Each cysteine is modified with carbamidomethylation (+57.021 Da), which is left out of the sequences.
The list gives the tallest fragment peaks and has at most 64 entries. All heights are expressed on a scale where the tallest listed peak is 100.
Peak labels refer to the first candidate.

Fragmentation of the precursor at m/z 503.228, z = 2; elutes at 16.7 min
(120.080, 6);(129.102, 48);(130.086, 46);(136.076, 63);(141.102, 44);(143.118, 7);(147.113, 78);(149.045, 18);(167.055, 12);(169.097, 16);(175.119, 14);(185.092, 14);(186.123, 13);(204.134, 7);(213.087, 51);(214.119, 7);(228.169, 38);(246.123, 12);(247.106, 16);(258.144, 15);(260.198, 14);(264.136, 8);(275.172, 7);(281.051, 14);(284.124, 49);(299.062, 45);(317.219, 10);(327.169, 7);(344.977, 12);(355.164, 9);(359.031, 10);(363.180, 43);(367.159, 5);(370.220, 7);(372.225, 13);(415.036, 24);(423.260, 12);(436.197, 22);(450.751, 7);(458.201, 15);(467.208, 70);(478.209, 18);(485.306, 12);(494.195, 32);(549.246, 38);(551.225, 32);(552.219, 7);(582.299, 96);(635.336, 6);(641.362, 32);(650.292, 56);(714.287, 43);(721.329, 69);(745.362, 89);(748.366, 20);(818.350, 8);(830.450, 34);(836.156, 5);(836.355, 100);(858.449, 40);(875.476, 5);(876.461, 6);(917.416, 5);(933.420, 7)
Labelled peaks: a2 = 141.102 | b2 = 169.097 | y1 = 175.119 | b3 = 284.124 | a4 = 327.169 | b4 = 355.164 | y3 = 363.180 | y9-H2O++ = 458.201 | y9++ = 467.208 | y4 = 478.209 | y5 = 549.246 | y6 = 650.292 | y7 = 721.329 | y8-H2O = 818.350 | y8 = 836.355
Peptide matches:
- APDATADMGR selected as M+1 | 90%
PTMs: none; Bonds covered: 8 of 9; Neutral mass: 1004.441 Da (M+1 peak); Order not fixed by the main ion series: M8-G9

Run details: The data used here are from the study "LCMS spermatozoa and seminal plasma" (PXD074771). The sample was taken from Equus caballus. Sample conditions: material: spermatozoa (semen pellet). The protease here was trypsin. Spectra from Q Exactive HF, fragmentation method HCD.